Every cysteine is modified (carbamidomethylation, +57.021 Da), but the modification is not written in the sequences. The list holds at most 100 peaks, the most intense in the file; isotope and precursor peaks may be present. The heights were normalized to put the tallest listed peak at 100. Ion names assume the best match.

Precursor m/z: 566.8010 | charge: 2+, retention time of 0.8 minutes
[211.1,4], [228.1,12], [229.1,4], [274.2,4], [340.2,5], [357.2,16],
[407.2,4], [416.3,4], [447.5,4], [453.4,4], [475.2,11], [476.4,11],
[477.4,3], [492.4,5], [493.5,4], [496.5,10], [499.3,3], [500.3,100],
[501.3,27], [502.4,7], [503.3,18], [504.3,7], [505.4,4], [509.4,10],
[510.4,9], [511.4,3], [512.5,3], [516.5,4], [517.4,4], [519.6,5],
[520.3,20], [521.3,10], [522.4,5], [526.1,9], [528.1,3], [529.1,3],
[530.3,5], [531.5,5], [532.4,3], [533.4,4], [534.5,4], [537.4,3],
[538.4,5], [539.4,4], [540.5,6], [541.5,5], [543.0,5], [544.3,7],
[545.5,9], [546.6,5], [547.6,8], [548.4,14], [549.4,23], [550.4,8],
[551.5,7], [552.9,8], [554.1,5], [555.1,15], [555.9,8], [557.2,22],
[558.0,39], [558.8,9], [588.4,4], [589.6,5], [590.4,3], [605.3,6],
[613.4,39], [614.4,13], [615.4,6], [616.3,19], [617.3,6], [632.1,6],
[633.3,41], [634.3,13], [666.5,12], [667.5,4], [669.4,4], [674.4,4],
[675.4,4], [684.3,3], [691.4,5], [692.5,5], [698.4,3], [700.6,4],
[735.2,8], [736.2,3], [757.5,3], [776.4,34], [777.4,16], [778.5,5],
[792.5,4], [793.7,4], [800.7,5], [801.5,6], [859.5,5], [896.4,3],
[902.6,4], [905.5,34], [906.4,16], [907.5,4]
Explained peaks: y4 (500.3), b5 (633.3), parent-18^2+ (558.0), y5 (613.4), y6 (776.4), y7 (905.5), y4 isotope (501.3), b4 (520.3), b5-17 (616.3), b4-17 (503.3), y7 isotope (906.4), b3 (357.2), y6 isotope (777.4), b5 isotope (634.3), y5 isotope (614.4), b2 (228.1), b4-17 isotope (504.3), b5-17 isotope (617.3), b7 (859.5), b3-17 (340.2), b2-17 (211.1), y2 (274.2)
Candidate: LNEYLPEVR
How sure: very high, 99%
Mods: none | Elemental formula: C51H81N13O16 | Calculated mass: 1131.5924 Da | Precursor mass error: -4.4 ppm | Residues the ladder does not order: L1-N2, P6-E7, V8-R9

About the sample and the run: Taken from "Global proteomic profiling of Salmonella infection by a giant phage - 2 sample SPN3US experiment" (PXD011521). Proteins were digested with trypsin. What were the spectra measured on? LTQ Orbitrap Velos. Fragments were measured at unit resolution, so match them within 0.5 m/z.